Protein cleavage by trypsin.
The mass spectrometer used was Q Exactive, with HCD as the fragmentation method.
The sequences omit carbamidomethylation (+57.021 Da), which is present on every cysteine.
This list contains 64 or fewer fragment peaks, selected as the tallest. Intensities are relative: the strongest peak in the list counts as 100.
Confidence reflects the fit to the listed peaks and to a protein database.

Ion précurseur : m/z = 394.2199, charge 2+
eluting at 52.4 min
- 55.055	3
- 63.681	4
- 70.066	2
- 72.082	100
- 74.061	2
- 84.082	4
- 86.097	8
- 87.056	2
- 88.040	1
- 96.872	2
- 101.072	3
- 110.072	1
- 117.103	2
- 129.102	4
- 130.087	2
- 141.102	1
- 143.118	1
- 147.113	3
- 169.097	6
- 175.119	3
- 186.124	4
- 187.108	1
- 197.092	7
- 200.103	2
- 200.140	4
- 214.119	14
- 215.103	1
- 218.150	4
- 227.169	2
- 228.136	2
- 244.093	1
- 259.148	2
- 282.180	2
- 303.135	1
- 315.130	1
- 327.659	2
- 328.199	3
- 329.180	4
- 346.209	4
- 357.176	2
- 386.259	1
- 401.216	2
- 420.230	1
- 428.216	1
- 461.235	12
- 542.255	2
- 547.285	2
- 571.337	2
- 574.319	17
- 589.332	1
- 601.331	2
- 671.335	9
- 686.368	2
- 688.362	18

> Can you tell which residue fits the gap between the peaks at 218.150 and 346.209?
The residue mass of glutamine (Q) is 128.059, which matches the gap of 128.059.

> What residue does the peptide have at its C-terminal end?
Residue: lysine (K).

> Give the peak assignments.
147.113	y1 +K
218.150	y2 +A
346.209	y3 +Q
461.235	y4 +D
574.319	y5 +I
688.362	y6 +N
214.119	b2 +VN
129.102	y1-H2O
130.087	y1-NH3
200.140	y2-H2O
328.199	y3-H2O
329.180	y3-NH3
671.335	y6-NH3
197.092	b2-NH3
186.124	a2
200.103	internal QA
228.136	internal NI
244.093	internal DQ
315.130	internal DQA
357.176	internal IDQ
428.216	internal IDQA
72.082	V immonium
84.082	K-NH3 immonium
86.097	L/I immonium
87.056	N immonium
88.040	D immonium
101.072	Q immonium

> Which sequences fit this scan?
VNIDQAK (high, 99%)